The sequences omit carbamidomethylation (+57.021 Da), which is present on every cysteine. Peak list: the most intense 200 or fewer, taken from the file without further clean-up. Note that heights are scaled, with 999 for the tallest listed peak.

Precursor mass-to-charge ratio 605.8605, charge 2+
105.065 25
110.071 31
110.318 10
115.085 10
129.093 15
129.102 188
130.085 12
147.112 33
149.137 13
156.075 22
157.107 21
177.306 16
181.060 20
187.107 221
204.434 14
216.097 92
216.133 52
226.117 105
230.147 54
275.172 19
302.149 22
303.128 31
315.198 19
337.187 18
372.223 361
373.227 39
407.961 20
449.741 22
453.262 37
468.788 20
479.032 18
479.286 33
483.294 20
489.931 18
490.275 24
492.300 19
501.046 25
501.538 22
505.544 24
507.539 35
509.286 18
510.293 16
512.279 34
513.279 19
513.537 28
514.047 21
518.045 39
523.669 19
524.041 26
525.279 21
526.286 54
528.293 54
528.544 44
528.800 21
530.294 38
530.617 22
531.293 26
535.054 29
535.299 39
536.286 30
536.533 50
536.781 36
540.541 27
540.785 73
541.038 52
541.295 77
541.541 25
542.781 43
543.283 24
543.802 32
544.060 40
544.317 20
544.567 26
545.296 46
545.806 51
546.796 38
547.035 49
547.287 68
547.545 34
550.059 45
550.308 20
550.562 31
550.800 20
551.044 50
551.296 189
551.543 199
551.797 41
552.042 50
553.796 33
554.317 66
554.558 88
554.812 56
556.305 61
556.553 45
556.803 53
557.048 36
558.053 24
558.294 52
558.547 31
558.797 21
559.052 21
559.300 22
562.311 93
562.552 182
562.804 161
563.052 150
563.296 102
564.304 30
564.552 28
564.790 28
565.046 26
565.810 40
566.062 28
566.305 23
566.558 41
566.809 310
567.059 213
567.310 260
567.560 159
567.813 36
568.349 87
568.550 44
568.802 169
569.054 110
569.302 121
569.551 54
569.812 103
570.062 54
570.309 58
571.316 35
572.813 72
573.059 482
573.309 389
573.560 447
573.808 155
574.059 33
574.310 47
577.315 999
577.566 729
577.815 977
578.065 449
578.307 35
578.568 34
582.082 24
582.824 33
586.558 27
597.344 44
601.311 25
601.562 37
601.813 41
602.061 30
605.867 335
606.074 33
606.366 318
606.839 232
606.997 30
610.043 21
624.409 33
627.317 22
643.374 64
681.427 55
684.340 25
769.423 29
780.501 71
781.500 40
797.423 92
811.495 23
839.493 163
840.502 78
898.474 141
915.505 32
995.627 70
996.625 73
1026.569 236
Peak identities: 147.112: y1 +K | 275.172: y2 +Q | 372.223: y3 +P | 568.349: y5 +PV | 681.427: y6 +L | 780.501: y7 +V | 995.627: y9 +SK | 216.097: b2 +SQ | 303.128: b3 +S | 530.294: b5 +KV | 643.374: b6 +L | 839.493: b8 +PV | 129.102: y1-H2O | 130.085: y1-NH3 | 512.279: b5-H2O | 811.495: a8 | 597.344: precursor-NH3(2+) | 373.227: y3 M+1 | 513.279: b5-H2O M+1 | 531.293: b5 M+1 | 781.500: y7 M+1 | 840.502: b8 M+1 | 996.625: y9 M+1
Interpretation: SQSKVLPVPQK [0.80]
Measured neutral mass: 1209.706 Da

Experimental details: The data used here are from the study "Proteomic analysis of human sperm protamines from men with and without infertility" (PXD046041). Sample origin: Homo sapiens. Conditions of this sample: material: sperm; extract: acid-extracted protamines, gel bands of protamine 1 and 2. Protein digestion was performed with chymotrypsin. Acquisition was done on Orbitrap Fusion Lumos.